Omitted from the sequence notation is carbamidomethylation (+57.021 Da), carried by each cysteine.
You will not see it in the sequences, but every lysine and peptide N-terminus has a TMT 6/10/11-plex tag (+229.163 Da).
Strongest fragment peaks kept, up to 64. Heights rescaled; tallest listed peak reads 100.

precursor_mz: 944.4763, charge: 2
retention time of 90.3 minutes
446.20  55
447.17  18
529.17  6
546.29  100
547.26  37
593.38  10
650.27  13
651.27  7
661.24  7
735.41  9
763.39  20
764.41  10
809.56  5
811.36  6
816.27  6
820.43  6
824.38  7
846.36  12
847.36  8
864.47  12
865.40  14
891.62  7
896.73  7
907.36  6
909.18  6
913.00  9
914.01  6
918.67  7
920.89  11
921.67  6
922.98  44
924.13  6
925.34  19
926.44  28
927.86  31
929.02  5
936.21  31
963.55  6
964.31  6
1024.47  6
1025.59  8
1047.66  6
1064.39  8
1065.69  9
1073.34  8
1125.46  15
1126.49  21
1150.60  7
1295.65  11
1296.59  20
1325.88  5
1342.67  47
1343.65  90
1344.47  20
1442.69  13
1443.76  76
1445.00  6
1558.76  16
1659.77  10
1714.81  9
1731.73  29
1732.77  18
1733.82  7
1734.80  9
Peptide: TDFGLTVTYDWNAR, probability 99%
Mass error: +0.8 ppm
Share of listed intensity explained: 41%
From protein: IgGFc-binding protein (FCGBP, Q9Y6R7)
Order not shown by the fragments: T1-D2, W11-R14
Peak annotations: 446.20 b2+; 447.17 b2+ isotope; 529.17 y4-NH3+; 546.29 y4+; 547.26 y4+ isotope; 593.38 b3+; 650.27 b4+; 661.24 y5+; 735.41 a5+; 763.39 b5+; 764.41 b5+ isotope; 824.38 y6+; 846.36 b6-H2O+; 847.36 b6-H2O+ isotope; 864.47 b6+; 907.36 y7-H2O+; 925.34 y7+; 963.55 b7+; 1024.47 y8+; 1125.46 y9+; 1295.65 y11+; 1342.67 b10+; 1442.69 y12+

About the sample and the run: Taxon: Homo sapiens. Exploratory study of the host proteome in bronchoalveolar lavage fluid supernatant from tuberculosis patients, comparing active pretreatment TB cases with clinically cured patients at the end of standard 6-month therapy (one of whom later relapsed). All ten patient samples were multiplexed in a single TMT 10-plex set and fractionated into 10 fractions before LC-MS. Sample details: material: bronchoalveolar lavage fluid supernatant; mixed groups: active TB pretreatment and end of treatment in one TMT set; extract: albumin and IgG depleted, C18 StageTip fractionated peptides; fraction: fraction 5. The protein sample was treated with trypsin for digestion. The instrument was Orbitrap Fusion Lumos, and the fragmentation method was CID. Fragments were measured at unit resolution, so match them within 0.5 m/z.